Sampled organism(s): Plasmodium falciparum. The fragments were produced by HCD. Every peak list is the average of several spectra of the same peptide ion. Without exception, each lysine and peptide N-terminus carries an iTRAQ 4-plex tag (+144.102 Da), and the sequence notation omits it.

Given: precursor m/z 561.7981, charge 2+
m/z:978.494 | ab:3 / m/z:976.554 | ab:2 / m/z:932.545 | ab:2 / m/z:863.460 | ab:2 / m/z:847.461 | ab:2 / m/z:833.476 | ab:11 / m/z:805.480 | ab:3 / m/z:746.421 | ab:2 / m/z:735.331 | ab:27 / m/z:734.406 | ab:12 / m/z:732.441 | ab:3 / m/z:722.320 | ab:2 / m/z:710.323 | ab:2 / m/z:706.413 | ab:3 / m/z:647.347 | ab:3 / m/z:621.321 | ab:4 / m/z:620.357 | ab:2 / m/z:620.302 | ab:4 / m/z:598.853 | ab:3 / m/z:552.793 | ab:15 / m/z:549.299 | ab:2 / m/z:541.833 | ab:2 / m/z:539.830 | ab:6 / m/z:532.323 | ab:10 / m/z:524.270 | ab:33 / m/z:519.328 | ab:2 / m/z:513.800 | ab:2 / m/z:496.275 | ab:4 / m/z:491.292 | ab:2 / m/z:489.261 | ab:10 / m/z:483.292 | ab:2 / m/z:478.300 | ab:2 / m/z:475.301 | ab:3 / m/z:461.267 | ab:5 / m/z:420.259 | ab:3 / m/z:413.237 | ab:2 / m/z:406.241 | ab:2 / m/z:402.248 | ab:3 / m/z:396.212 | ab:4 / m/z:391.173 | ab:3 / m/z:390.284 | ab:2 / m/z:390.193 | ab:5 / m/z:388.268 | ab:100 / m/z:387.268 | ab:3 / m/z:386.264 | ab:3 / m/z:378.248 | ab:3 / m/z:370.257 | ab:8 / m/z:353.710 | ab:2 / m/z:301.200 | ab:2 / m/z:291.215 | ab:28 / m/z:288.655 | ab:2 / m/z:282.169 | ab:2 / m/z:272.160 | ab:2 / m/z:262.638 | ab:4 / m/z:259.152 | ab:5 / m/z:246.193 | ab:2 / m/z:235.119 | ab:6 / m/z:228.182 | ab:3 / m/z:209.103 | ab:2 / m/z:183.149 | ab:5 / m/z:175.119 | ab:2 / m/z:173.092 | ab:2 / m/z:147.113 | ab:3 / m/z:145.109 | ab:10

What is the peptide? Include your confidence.
NMVMDPK [99%]

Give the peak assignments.
mz,ion
145.11,intact tag
259.15,b1
291.22,y1
370.26,y2-H2O
388.27,y2
390.19,b2
461.27,a3
489.26,b3
552.79,parent-H2O²⁺
620.30,b4
735.33,b5

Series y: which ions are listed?
y1 and y2.

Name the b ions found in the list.
b1, b2, b3, b4 and b5.

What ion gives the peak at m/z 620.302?
m/z 620.302, ion b4, the first 4 residues (NMVM), charge 1+.